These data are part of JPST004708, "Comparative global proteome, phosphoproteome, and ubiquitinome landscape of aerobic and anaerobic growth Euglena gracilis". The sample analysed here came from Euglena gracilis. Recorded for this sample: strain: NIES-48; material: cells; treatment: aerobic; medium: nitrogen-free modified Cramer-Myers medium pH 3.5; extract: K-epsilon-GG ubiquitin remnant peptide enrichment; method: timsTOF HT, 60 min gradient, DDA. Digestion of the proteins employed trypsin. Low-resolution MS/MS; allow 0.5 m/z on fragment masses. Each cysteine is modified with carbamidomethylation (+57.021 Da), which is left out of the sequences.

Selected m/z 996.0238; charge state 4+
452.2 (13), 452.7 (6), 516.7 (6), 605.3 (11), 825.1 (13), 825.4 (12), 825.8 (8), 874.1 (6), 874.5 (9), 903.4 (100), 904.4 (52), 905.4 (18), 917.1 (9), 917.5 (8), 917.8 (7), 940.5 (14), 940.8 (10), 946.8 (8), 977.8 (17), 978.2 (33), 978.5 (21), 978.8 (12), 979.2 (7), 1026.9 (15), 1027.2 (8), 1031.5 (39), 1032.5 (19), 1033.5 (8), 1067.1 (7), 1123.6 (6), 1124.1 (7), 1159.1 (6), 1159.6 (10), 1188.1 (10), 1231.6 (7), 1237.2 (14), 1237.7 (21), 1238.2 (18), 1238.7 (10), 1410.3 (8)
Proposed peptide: STAASVGTIAFKVAKVNAETGEIAGVFESIQPSDTDLGAK as its M+1 isotope (moderate); else STAASVGTIAFKVAKVNAETGEIAGVFESIQ[Deamidated]PSDTDLGAK (very low)
Measured neutral mass: 3980.066 Da (M+1 peak)
Ions assigned (first sequence):
y9	903.4
y9²⁺	452.2
y10	1031.5
y10²⁺	516.7
y12	1231.6
b22²⁺	1067.1
b25²⁺	1188.1
b26²⁺	1237.2
b26³⁺	825.4
b27³⁺	874.5
b28³⁺	917.5
b31³⁺	1026.9
y9 iso1	904.4
y10 iso1	1032.5